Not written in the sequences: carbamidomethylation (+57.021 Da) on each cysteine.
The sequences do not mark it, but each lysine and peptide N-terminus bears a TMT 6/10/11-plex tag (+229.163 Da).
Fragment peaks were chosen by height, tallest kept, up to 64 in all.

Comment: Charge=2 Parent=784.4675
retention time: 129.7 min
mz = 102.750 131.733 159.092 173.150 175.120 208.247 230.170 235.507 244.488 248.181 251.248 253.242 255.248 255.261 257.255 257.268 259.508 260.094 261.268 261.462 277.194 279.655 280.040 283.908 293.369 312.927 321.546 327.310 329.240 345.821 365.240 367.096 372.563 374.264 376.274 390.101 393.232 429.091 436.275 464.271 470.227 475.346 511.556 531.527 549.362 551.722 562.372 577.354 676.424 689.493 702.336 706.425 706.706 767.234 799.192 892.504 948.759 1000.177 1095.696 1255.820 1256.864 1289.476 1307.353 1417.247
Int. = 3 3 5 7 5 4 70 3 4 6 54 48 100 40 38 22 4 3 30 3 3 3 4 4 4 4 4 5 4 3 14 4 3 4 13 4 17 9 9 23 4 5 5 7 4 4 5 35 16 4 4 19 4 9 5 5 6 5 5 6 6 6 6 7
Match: YALVWGSSVK (99%)
Molecular formula: C69[13C]8H120N14[15N]2O18
Precursor mass error: +1.8 ppm
Cleavages seen: 8 of 9
Source protein: Developmentally-regulated GTP-binding protein 1 (A0A3Q2CJ66)
Protein positions: 334-343
Protein's organism: Cyprinodon variegatus
Observed mass: 1566.920 Da
Stretches of unproven order: G6-S7
Peak labels:
imm W 159.092
whole tag 230.170
a1 365.240
y1 376.274
b1 393.232
a2 436.275
b2 464.271
y2 475.346
a3 549.362
y3 562.372
b3 577.354
b4 676.424
y5 706.425
y6 892.504

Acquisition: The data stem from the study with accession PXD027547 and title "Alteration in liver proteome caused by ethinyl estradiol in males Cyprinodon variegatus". The sample was sourced from Cyprinodon variegatus. Recorded for this sample: run type: fraction series; material: liver; sex: male; TMT mix: 5 ethinyl estradiol 100 ng/L pools and 5 solvent control (DMSO) pools; time: 7 days exposure. Proteins were subjected to digestion with trypsin. Instrument of acquisition: LTQ Orbitrap Elite.